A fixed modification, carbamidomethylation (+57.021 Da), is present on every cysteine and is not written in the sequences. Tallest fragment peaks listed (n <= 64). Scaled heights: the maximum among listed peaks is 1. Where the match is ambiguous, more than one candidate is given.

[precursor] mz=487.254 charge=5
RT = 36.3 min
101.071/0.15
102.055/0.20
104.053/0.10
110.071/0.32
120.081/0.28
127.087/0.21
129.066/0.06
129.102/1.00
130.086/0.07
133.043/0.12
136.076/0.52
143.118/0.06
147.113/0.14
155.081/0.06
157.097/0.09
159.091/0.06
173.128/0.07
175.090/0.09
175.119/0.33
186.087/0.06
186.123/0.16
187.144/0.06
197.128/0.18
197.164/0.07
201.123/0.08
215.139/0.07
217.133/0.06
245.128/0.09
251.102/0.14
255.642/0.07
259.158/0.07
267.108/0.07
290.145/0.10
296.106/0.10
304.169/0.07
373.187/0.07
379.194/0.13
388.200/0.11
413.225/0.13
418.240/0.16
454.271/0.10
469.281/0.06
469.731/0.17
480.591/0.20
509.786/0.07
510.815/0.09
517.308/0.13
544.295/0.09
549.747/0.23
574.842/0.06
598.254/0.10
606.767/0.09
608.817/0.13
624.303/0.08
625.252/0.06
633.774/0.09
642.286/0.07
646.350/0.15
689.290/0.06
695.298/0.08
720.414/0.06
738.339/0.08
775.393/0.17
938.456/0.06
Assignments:
175.119 y1
290.145 y2
418.240 y3
517.308 y4
259.158 y4++
646.350 y5
775.393 y6
388.200 y6++
938.456 y7
469.731 y7++
549.747 y8++
606.767 y9++
642.286 y10++
454.271 b8++
510.815 b9++
574.842 b10++
379.194 y6-H2O++
598.254 y9-NH3++
633.774 y10-NH3++
101.071 immonium Q
102.055 immonium E
110.071 immonium H
133.043 immonium C(cam)
136.076 immonium Y
Best candidate: KLTGIKHELQANCYEEVKDR at M+1
How sure: highly likely, 90%
Modified residues: only the fixed ones; Theoretical neutral mass: 2430.2325 Da; Share of listed intensity explained: 44%; Protein: Cofilin-1 (CFL1, P23528); Residues: 127-146; Organism: Homo sapiens; Observed mass: 2431.234 Da (M+1 peak)

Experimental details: The sample material stems from Homo sapiens. The proteins were cleaved with trypsin. For these spectra the fragmentation method was HCD.